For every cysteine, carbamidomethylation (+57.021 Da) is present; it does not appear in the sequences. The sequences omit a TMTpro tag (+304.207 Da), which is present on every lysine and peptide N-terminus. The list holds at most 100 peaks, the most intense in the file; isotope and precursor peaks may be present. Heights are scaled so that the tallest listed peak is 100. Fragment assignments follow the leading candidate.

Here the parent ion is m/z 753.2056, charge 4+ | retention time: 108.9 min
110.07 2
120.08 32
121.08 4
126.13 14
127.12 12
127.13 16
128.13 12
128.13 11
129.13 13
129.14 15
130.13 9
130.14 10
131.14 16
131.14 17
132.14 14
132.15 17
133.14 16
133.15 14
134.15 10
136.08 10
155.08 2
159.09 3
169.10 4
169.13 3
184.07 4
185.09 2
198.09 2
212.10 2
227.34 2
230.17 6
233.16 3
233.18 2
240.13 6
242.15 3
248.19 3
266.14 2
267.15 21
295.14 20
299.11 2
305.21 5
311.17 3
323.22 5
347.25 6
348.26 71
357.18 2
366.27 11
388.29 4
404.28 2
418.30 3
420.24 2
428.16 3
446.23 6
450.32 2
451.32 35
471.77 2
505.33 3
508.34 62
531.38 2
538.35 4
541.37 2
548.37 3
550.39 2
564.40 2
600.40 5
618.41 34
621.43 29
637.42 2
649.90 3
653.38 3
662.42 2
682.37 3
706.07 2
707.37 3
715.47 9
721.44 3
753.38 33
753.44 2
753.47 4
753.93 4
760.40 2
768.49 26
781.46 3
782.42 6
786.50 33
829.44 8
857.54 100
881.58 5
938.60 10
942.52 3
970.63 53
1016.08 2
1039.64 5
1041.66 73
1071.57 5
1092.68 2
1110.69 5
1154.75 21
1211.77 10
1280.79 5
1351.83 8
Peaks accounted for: [(451.32, "y1"), (508.34, "y2"), (621.43, "y3"), (768.49, "y4"), (881.58, "y5"), (938.60, "y6"), (1039.64, "y7"), (1110.69, "y8"), (418.30, "b1"), (505.33, "b2"), (618.41, "b3"), (715.47, "b4"), (786.50, "b5"), (857.54, "b6"), (970.63, "b7"), (1041.66, "b8"), (1154.75, "b9"), (1211.77, "b10"), (1092.68, "y8-H2O"), (600.40, "b3-H2O"), (1280.79, "b11-H2O"), (1351.83, "b12-H2O"), (169.10, "internal-PA"), (240.13, "internal-PAA"), (242.15, "internal-ALG"), (120.08, "imm(F)"), (305.21, "intact tag"), (126.13, "reporter"), (127.12, "reporter"), (127.13, "reporter"), (128.13, "reporter"), (128.13, "reporter"), (129.13, "reporter"), (129.14, "reporter"), (130.13, "reporter"), (130.14, "reporter"), (131.14, "reporter"), (131.14, "reporter"), (132.14, "reporter"), (132.15, "reporter"), (133.14, "reporter"), (133.15, "reporter"), (134.15, "reporter"), (121.08, "imm(F) M+1")]
Match: LSIPAALALGSAALGAAFATGLFLGK, almost certain
Molecular formula: C129[13C]14H235N29[15N]4O36 | Calculated mass: 3008.7924 Da | Precursor error: +0.3 ppm | Matched intensity: 72% | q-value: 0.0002 | Precursor neutral mass: 3008.793 Da | Residues whose order the peaks leave open: S11-F18

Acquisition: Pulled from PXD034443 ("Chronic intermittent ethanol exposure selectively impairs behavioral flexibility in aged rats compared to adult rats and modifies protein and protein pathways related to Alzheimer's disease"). Material from Rattus norvegicus was analysed. Conditions of this sample: material: hippocampus; time: young adult (8 weeks old at start); tmt mix: ethanol gavage and water gavage rats; fraction: 23. Peptides were produced with trypsin as the protease. The mass spectrometer was Q Exactive HF.